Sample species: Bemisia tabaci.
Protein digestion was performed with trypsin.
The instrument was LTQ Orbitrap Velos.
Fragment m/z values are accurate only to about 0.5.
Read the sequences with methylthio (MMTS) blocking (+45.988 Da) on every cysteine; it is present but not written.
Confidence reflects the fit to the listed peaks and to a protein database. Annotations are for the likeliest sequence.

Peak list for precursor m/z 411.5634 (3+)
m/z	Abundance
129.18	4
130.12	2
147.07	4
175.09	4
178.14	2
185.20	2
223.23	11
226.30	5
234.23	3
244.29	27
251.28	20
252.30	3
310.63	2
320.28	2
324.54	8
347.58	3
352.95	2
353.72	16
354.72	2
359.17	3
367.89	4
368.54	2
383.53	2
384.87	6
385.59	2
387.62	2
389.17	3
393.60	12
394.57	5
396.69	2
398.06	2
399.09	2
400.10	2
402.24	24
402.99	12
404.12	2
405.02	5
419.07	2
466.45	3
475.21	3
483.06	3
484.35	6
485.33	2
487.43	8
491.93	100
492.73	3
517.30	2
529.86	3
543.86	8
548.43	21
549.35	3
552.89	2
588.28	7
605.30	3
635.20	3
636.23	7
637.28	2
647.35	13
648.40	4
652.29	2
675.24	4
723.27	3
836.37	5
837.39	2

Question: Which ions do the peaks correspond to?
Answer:
- 147.07: y1
- 517.30: y4
- 491.93: y8(2+)
- 548.43: y9(2+)
- 251.28: b2
- 487.43: b8(2+)
- 543.86: b9(2+)
- 223.23: a2 or b4(2+)

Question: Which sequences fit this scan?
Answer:
#1 HLPPRDEQIK (99%)

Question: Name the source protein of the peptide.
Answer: Glycerol-3-phosphate dehydrogenase (BEMITA_LOCUS6908, A0A9P0F3C6), residues 51 to 60.

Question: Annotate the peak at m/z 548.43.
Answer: Ion: y9(2+). m/z: 548.43. Corresponds to the last 9 residues (LPPRDEQIK), charge 2+.

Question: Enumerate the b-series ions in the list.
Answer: b2, b8 and b9.